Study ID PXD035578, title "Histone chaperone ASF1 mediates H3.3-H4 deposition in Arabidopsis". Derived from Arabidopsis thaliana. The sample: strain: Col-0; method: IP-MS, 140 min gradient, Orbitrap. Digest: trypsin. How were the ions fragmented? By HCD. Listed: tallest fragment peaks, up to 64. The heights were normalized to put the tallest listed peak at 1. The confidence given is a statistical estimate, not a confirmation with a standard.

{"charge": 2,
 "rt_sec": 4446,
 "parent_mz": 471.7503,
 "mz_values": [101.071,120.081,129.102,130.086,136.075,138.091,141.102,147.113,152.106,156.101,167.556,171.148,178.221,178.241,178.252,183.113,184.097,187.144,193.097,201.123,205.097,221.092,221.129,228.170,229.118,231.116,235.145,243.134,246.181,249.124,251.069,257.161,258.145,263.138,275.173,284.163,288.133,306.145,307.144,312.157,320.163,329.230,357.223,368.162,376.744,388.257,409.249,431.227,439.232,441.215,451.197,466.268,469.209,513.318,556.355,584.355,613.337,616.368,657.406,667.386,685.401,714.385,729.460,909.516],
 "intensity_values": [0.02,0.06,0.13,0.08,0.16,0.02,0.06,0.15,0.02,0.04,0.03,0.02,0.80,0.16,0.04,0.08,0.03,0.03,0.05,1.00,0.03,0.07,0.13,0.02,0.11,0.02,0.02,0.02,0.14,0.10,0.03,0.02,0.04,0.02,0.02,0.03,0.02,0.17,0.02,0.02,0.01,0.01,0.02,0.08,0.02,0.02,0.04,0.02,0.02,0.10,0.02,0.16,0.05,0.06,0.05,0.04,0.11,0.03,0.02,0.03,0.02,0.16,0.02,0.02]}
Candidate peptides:
1) DLTFGYVK	0.99
Modified residues: none; Molecular formula: C45H67N9O13; Calculated mass: 941.4858 Da; Neutral mass: 941.486 Da
Annotation: y1 +K 147.11 | y2 +V 246.18 | y3 +Y 409.25 | y4 +G 466.27 | y5 +F 613.34 | y6 +T 714.39 | b2 +DL 229.12 | y1-H2O 129.10 | y1-NH3 130.09 | y2-H2O 228.17 | b3-H2O 312.16 | a2 201.12 | int GY-CO 193.10 | int FG 205.10 | int GY 221.09 | int TF-CO 221.13 | int TF-H2O 231.12 | int YV-CO 235.15 | int TF 249.12 | int YV 263.14 | int TFG-H2O 288.13 | int TFG 306.15 | int GYV 320.16 | int FGY 368.16 | int TFGY 469.21 | immonium F 120.08 | immonium Y 136.08